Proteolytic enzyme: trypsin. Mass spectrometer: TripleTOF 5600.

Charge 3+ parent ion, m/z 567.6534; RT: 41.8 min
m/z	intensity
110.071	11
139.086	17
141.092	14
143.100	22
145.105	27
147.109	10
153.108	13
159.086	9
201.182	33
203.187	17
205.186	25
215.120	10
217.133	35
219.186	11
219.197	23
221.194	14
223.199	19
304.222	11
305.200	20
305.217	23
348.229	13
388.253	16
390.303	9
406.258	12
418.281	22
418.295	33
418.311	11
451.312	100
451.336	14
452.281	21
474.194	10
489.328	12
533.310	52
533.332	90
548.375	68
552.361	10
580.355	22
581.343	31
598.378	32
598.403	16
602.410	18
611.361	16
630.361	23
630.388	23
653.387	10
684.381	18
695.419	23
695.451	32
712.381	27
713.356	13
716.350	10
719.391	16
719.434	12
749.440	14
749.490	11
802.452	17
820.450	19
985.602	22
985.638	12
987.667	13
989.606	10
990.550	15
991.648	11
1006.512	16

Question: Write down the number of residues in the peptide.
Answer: Number of residues: 10.

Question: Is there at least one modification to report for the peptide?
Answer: Modified: yes (an iTRAQ 8-plex tag on the N-terminus and an iTRAQ 8-plex tag on K10).

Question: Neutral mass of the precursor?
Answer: Applying (m/z − 1.00728) × 3 yields 1699.938 Da.

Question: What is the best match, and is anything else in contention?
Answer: (+304.21)-IDPFGGDPFK(+304.21)
Confidence in the match: fairly high, 95%

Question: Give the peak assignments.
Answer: 451.312 y1; 533.332 b2; 418.295 b1; 598.378 y2; 695.451 y3; 305.217 whole tag; 630.388 b3; 1006.512 b7; 348.229 y3 2+; 390.303 a1